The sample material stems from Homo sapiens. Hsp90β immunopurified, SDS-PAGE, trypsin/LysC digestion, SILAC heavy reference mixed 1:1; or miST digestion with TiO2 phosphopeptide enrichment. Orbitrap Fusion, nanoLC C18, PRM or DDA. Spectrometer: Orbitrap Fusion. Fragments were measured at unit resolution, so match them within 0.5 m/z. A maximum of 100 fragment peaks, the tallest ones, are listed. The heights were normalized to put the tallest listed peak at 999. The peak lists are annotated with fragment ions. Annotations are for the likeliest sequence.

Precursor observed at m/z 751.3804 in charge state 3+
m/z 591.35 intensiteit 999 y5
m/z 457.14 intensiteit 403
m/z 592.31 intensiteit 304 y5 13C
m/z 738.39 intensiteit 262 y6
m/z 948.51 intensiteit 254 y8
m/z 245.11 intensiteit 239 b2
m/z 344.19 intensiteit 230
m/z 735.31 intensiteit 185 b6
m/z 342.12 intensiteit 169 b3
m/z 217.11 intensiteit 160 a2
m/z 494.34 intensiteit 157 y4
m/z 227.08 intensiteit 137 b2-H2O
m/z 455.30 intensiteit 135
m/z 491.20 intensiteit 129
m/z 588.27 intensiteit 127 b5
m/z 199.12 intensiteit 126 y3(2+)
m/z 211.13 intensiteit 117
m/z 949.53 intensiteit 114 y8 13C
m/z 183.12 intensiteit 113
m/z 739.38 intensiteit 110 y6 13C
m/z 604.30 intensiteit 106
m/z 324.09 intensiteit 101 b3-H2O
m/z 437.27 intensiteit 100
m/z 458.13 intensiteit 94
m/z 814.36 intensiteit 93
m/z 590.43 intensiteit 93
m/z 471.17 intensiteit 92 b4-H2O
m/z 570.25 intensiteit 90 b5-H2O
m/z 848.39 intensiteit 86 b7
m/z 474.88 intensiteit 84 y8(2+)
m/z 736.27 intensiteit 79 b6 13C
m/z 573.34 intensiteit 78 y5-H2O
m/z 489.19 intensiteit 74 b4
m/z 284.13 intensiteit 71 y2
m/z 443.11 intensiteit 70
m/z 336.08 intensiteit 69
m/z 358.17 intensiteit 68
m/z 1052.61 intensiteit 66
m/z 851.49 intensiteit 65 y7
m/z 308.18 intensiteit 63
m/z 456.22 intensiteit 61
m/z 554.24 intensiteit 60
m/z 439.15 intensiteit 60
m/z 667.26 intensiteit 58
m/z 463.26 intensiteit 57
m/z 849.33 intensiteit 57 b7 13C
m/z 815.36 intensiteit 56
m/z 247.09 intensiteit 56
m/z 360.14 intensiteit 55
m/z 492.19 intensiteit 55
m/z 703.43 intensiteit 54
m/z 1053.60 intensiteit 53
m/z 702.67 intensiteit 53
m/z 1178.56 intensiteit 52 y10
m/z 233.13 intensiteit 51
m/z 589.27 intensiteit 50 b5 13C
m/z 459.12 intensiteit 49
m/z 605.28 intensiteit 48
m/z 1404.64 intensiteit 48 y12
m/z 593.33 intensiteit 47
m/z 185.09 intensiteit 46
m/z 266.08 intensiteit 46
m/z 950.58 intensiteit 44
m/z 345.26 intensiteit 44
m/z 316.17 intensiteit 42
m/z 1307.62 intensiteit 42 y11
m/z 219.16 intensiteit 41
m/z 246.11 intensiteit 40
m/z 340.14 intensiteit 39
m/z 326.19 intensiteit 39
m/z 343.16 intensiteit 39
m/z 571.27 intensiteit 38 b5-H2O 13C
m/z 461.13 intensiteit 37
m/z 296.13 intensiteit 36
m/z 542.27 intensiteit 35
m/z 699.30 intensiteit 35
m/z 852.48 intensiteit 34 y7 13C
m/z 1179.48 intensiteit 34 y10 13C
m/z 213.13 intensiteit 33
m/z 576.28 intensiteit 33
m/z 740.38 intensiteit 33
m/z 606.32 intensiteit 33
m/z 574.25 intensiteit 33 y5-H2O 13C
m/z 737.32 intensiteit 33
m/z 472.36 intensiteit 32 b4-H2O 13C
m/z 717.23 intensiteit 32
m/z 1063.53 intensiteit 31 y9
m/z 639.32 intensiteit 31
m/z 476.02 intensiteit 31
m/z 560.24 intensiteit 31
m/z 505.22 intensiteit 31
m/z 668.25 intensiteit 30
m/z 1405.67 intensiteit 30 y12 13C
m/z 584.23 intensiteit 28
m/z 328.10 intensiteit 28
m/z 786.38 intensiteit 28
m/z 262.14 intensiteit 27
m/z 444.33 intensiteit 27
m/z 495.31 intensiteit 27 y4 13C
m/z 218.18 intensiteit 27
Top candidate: EDPFVFIPEDDPLFPPIEK[Label:13C(6)15N(2)]
Chance of being right: 99%
Close rivals: none found
Chemical formula: C102[13C]6H154N18[15N]2O32 | Calculated mass: 2251.1180 Da | Precursor error: +0.6 ppm | Matched intensity: 54% | Source protein: RNA cytosine C(5)-methyltransferase NSUN2 (NSUN2, Q08J23) | Location: 517-535 | Protein's organism: Homo sapiens | Residues the ladder does not order: E1-D2, E18-K19